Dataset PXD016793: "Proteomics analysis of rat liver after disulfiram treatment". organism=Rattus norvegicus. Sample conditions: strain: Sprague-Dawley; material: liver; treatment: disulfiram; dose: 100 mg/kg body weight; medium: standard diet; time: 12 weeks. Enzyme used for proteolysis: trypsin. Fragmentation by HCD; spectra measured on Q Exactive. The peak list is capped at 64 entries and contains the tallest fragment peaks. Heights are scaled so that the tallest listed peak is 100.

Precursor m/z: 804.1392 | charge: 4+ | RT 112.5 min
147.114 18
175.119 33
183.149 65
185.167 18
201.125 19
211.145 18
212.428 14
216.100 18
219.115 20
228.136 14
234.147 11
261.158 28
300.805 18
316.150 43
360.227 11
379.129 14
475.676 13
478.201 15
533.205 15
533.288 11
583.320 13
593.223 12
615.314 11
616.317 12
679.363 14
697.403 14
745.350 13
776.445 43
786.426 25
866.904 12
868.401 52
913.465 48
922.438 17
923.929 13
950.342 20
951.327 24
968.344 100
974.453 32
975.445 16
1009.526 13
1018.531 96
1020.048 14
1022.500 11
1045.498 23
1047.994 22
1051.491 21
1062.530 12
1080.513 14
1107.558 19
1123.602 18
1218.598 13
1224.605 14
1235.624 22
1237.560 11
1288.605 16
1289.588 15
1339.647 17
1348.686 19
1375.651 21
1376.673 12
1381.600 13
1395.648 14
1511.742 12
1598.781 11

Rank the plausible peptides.
- SSGM(ox)VDC(cam)TNPLPIGGLSYIQGHTDSHLVNK | very strong

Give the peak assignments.
y1 (147.114) | internal-IGG (228.136) | y2 (261.158) | y3 (360.227) | b4 (379.129) | b5 (478.201) | b6 (593.223) | y19+++ (679.363) | y6 (697.403) | y8 (913.465) | b9-H2O (950.342) | b9-NH3 (951.327) | b9 (968.344) | y19-H2O++ (1009.526) | y19++ (1018.531) | y10 (1107.558) | y21++ (1123.602) | y11-NH3 (1218.598) | y11 (1235.624) | y12 (1348.686) | y13 (1511.742) | y14 (1598.781)

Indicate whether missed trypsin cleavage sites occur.
Missed cleavages: none.

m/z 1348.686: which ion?
The peak at m/z 1348.686 belongs to y12, i.e. the last 12 residues (IQGHTDSHLVNK), charge 1+.

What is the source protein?
Medium-chain acyl-CoA ligase ACSF2, mitochondrial (Acsf2, Q499N5), residues 43 to 72 (shared; other genes: 1).

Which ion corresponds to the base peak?
m/z 968.344 = b9; the first 9 residues (SSGMVDCTN), charge 1+.